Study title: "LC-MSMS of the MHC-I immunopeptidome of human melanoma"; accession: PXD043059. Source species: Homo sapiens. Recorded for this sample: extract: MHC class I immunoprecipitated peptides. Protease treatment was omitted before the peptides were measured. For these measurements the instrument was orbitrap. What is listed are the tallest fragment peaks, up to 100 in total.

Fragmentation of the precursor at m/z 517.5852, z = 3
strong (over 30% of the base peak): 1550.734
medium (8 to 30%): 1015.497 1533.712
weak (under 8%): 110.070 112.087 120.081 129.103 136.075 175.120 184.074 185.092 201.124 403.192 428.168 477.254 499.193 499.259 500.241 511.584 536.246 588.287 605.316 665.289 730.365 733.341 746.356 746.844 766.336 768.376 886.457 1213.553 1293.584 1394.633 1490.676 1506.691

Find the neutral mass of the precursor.
1549.734 Da, from (m/z − 1.00728) × 3.

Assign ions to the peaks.
y(1) +R = 175.120, y(6) = 886.457, y(7) +E = 1015.497, y(9) +YD = 1293.584, y(10) +T = 1394.633, b(4) = 536.246, b(5) +E = 665.289, b(6) +T = 766.336, b(9) +YQR = 1213.553, y(3)-NH3 = 477.254, y(4)-NH3 = 605.316, y(5)-NH3 = 768.376, parent-H2O^3 = 511.584, parent = 1550.734, immonium R-NH3 = 112.087, immonium Y = 136.075

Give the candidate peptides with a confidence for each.
RTYDETYQRYR
Conf.: firm, 99%